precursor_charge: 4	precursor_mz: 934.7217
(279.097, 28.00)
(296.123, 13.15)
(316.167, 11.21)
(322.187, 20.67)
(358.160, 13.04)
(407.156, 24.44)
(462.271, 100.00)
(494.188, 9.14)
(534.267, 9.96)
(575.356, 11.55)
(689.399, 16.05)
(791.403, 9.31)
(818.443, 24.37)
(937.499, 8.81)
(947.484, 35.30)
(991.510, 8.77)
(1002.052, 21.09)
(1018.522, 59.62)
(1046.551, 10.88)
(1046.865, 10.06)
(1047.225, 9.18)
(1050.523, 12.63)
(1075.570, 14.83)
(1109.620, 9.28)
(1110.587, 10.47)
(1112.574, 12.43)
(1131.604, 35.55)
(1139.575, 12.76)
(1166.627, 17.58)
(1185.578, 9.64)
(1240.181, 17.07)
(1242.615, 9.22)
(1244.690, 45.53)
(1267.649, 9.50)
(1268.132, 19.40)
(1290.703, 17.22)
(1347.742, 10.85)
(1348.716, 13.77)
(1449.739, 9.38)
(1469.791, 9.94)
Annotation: 462.27 is y(4) | 575.36 is y(5) +L | 689.40 is y(6) +N | 818.44 is y(7) +E | 947.48 is y(8) +E | 1018.52 is y(9) +A | 1131.60 is y(10) +L | 1244.69 is y(11) +I | 279.10 is b(2) +DY | 407.16 is b(3) +Q | 494.19 is b(4) +S | 316.17 is PFA internal | 358.16 is LED internal
Call: DYQSSLEDLTFNSKPH[Carbamidomethyl]INMLTILAEENLPFAK (confidence 10%) or DYQSSLEDLTFNSK[Carbamidomethyl]PHINMLTILAEENLPFAK (confidence 10%) or DYQSSLEDLTFNSKPHINM[Carbamidomethyl]LTILAEENLPFAK (confidence 10%)
Same sequence; the site is what is uncertain.

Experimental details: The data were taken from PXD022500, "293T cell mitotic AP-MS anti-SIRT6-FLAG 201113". In terms of species, the sample is from Homo sapiens. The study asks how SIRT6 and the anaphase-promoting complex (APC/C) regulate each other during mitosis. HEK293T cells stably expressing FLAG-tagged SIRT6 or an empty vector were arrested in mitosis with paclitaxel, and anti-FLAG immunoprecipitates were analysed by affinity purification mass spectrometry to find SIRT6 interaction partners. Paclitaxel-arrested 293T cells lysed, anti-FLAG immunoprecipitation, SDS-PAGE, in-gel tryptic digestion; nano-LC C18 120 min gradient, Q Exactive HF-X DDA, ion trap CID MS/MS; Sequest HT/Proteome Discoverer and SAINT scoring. The sample: strain: HEK293T; material: cells; treatment: paclitaxel (mitotic arrest); time: mitosis; medium: DMEM with 10% fetal bovine serum; extract: anti-FLAG immunoprecipitation, in-gel digest. Cleavage enzyme: trypsin. Fragmentation was done with HCD.